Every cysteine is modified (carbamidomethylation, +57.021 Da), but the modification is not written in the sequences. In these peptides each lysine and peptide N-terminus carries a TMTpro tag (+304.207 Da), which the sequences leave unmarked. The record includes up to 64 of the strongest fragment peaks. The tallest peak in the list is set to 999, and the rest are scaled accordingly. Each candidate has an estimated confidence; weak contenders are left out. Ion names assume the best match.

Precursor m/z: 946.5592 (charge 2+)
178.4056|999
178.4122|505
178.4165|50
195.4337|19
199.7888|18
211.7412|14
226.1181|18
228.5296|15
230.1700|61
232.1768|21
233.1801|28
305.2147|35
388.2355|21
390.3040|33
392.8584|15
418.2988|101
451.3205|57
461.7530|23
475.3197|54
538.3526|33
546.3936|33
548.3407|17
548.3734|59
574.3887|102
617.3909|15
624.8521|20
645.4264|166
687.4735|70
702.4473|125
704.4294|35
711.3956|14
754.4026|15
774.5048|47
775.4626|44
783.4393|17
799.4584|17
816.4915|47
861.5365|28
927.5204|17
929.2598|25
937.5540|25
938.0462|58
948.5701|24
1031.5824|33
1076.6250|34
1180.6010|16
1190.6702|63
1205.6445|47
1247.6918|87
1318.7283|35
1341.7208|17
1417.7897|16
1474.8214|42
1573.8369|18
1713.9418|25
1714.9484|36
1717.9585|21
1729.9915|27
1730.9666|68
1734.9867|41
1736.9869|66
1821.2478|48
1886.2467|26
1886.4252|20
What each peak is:
451.3205  y1 +K
548.3734  y2 +P
645.4264  y3 +P
702.4473  y4 +G
816.4915  y5 +N
1031.5824  y7 +SQ
1205.6445  y9 +SS
1318.7283  y10 +L
1417.7897  y11 +V
1474.8214  y12 +G
418.2988  b1 +L
475.3197  b2 +G
574.3887  b3 +V
687.4735  b4 +L
774.5048  b5 +S
861.5365  b6 +S
948.5701  b7 +S
1076.6250  b8 +Q
1190.6702  b9 +N
1247.6918  b10 +G
799.4584  y5-17
927.5204  y6-17
390.3040  a1
546.3936  a3
937.5540  p-18^2+
938.0462  p-17^2+
305.2147  whole tag
Peptide call: LGVLSSSQNGPPK (prob. 0.99)
PTMs: only the fixed ones | Chemical formula: C71[13C]14H144N18[15N]4O25 | Cleavages seen: 12 of 12 | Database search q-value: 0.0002 | From protein: Polyhomeotic-like protein 3 (PHC3, Q8NDX5) | Residues: 223-235 | Species: Homo sapiens | Observed mass: 1891.104 Da | Order not shown by the fragments: none

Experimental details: Species: Homo sapiens. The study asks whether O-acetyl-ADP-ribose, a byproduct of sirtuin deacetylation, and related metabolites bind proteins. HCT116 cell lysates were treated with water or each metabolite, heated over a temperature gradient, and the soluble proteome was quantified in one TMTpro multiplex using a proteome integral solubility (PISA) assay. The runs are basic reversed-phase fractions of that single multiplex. Sample conditions: strain: HCT116; material: cell lysate; extract: soluble fraction after 48-58 °C heat gradient; multiplexed treatments: water control, O-acetyl-ADP-ribose, ADP-ribose, nicotinamide, NAD, AMP (1 mM each). Digestion of the proteins employed trypsin. Mass spectrometer: Orbitrap Fusion Lumos. Fragmentation method: HCD.